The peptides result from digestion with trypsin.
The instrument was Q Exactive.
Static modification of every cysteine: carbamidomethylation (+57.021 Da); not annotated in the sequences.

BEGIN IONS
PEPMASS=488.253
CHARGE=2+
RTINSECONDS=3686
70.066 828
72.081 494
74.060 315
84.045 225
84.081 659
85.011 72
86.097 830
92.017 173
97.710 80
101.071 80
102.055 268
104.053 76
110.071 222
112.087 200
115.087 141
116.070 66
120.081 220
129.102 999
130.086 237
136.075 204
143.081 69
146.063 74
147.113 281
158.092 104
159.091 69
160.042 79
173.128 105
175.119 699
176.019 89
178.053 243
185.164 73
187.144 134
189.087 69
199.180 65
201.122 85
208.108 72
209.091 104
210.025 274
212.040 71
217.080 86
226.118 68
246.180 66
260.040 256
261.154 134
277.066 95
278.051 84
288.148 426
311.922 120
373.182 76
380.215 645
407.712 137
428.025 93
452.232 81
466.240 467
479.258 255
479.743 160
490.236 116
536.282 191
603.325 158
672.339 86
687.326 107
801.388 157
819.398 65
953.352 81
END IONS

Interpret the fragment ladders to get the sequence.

The uncharged mass of the precursor at m/z 488.253 (2+) is 974.491 Da.

y ladder from the C-terminus, baseline water + proton = 19.018:
y1 175.119: +156.101 = R
y3 490.236: +315.117 = tentatively E + W, order unknown
y4 603.325: +113.089 = L/I
From the end of the y ladder to the whole peptide (MH+): 372.17 = a gap consistent with W + W

b series | from N-terminus | start H+ (1.007):
b2 217.080: +216.073 = tentatively D + T, or E + S, order unknown
b3 373.182: +156.102 = R
b5 672.339: +299.157 = tentatively L/I + W, order unknown
b6 801.388: +129.049 = E
Between the last b ion and the whole peptide (MH+ - H2O): 156.10 = R

Given the precursor mass, the b ion at 672.339 and the y ion at 490.236 break bonds that are 186.07 apart: W

Partial sequence: [216.073]RLWER. L is written for L/I.

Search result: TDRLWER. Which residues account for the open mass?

Gap 216.073 -> TD (216.075)
Whole peptide: calculated 974.493 Da, measured 974.491.

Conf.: secure
What each peak is:
y1	175.119
y3	490.236
y4	603.325
y5 2+	380.215
b2	217.080
b3	373.182
b5	672.339
b6	801.388
y1-NH3	158.092
a1	74.060
a2	189.087
parent-NH3 2+	479.743
E-H2O immonium	84.045
L/I immonium	86.097
E immonium	102.055
R-NH3 immonium	112.087
W immonium	159.091